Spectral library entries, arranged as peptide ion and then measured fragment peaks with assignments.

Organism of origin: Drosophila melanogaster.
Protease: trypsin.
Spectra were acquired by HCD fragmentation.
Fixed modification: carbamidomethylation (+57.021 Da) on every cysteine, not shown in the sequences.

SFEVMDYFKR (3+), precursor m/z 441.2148
102.056 4 E immonium
104.054 13 M immonium
109.726 1
110.072 2
120.077 3
120.081 64 F immonium
120.086 1
120.607 1
129.103 8
136.076 9 Y immonium
138.092 2
143.118 1
144.081 6
147.113 2
155.118 5
156.102 2
158.093 2 y1-17
162.092 11
162.456 1
165.055 1
166.087 3
175.120 18 y1
183.114 15
201.124 31 int(EV-28)
203.122 7
207.114 100 a2
211.108 4 int(EV-18)
211.181 2
219.080 2 int(MD-28)
229.119 7 int(EV)
235.109 12 b2
239.104 2
247.075 6 int(MD)
249.124 5 int(FE-28)
251.103 2
267.150 5
277.119 5 int(FE)
286.188 2 y2-17
303.214 5 y2
303.385 4
303.407 13
342.149 2
346.144 2 b3-18
360.463 1
401.287 2
410.140 2 int(MDY)
430.211 5 y6(2+)
433.257 2 y3-17
450.253 2
450.283 10 y3
457.178 3
479.748 2 y7(2+)
535.262 6 y8-18(2+)
544.268 2 y8(2+)
587.354 16
613.349 28 y4
643.323 3
652.279 1
673.268 5
728.376 38 y5
734.422 3
859.416 41 y6
958.488 4 y7
1147.707 2
Confidence in the match: 99%